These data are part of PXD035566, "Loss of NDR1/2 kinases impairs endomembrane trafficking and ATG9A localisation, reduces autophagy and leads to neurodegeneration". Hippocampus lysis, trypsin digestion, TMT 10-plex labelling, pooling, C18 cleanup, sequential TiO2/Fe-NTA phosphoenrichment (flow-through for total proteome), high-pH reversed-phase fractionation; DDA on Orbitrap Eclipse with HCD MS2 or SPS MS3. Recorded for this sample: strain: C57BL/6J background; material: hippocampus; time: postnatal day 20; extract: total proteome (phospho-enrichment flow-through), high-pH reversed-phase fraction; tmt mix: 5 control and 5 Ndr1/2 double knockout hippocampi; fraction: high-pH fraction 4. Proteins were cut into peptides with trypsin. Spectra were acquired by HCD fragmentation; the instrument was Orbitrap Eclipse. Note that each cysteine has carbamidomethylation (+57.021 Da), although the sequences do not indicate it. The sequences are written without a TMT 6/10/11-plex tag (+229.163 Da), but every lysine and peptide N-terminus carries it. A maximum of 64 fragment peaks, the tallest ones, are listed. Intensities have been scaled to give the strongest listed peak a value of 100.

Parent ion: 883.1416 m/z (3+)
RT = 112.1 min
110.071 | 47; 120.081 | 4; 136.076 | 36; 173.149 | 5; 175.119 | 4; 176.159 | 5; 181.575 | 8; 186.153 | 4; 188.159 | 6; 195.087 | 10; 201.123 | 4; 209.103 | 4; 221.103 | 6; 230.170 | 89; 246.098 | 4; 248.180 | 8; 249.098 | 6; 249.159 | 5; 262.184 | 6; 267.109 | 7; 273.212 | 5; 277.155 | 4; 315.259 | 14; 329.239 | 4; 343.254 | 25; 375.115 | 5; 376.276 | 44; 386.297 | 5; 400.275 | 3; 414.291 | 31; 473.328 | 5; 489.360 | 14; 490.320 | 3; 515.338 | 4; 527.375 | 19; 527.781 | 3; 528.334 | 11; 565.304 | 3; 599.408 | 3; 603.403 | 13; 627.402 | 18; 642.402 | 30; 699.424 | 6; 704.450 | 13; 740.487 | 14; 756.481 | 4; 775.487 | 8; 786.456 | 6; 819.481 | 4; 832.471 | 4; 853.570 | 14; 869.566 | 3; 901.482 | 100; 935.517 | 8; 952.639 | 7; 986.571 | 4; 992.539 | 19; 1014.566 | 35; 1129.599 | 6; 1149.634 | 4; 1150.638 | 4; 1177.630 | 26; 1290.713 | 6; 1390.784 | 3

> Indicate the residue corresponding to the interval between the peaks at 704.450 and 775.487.
Between the peaks lies a gap of 71.037, matching alanine (A), for which the residue mass is 71.037.

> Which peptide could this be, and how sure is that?
LAIDGSDIYIVEHGCATNIK
How sure: 0.99

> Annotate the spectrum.
376.276 y1; 489.360 y2; 603.403 y3; 704.450 y4; 775.487 y5; 935.517 y6; 992.539 y7; 1129.599 y8; 565.304 y8++; 343.254 b1; 414.291 b2; 527.375 b3; 642.402 b4; 699.424 b5; 786.456 b6; 901.482 b7; 1014.566 b8; 1177.630 b9; 1290.713 b10; 315.259 a1; 386.297 a2; 986.571 a8; 1149.634 a9; 195.087 internal HG; 249.098 internal EH-H2O; 249.159 internal IY-CO; 267.109 internal EH; 277.155 internal IY; 375.115 internal DGSD; 110.071 imm H; 136.076 imm Y; 230.170 whole tag; 1150.638 a9 isotope

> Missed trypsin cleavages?
None present.

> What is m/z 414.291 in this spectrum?
m/z 414.291 is labelled b2, which refers to the first 2 residues (LA), charge 1+.